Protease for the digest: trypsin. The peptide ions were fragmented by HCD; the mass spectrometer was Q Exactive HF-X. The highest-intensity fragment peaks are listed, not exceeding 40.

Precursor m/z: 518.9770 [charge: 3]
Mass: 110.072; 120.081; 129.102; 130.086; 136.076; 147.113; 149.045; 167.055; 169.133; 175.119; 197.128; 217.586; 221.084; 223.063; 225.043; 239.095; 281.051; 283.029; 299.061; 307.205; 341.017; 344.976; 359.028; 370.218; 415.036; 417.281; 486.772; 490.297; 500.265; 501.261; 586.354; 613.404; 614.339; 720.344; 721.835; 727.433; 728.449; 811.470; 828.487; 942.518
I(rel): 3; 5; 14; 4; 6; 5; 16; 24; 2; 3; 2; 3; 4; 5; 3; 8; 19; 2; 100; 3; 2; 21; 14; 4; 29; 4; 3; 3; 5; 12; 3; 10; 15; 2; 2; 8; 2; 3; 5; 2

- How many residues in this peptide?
  14 residues long.

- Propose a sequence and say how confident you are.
  RNVMILTNPVAAKK
Estimated confidence: high

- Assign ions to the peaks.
  147.113: y1 | 417.281: y4 | 613.404: y6 | 307.205: y6^2+ | 370.218: b3 | 501.261: b4 | 614.339: b5 | 727.433: b6 | 942.518: b8 | 129.102: y1-18 | 130.086: y1-17 | 811.470: y8-17